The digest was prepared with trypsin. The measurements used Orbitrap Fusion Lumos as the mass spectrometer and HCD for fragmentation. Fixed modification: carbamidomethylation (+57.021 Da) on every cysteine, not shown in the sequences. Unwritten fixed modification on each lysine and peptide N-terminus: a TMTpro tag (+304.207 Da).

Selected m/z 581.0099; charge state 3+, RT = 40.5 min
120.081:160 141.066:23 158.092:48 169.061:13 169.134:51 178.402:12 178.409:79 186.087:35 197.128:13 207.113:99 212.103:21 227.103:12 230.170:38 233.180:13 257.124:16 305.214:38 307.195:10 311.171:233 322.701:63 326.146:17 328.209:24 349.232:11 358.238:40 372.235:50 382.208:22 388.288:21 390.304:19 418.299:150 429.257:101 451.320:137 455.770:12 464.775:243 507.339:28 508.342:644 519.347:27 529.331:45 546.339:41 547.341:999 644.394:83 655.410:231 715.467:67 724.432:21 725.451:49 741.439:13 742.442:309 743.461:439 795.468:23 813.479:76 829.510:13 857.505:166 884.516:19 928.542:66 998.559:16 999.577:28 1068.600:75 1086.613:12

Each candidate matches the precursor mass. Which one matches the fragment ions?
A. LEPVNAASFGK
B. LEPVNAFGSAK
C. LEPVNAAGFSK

A (LEPVNAASFGK).

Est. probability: 0.99
Assignments:
ion	m/z
y1 +K	451.320
y2 +G	508.342
y3 +F	655.410
y3++	328.209
y4 +S	742.442
y5 +A	813.479
y6 +A	884.516
y7 +N	998.559
b1 +L	418.299
b2 +E	547.341
b3 +P	644.394
b4 +V	743.461
b5 +N	857.505
b6 +A	928.542
b7 +A	999.577
b8 +S	1086.613
y4-H2O	724.432
y5-H2O	795.468
b2-H2O	529.331
b4-H2O	725.451
b8-H2O	1068.600
a1	390.304
a2	519.347
a4	715.467
a5	829.510
int NA-CO	158.092
int PV-CO	169.134
int NA	186.087
int PV	197.128
int EP	227.103
int NAA	257.124
int PVN	311.171
int PVNA	382.208
immonium F	120.081
intact tag	305.214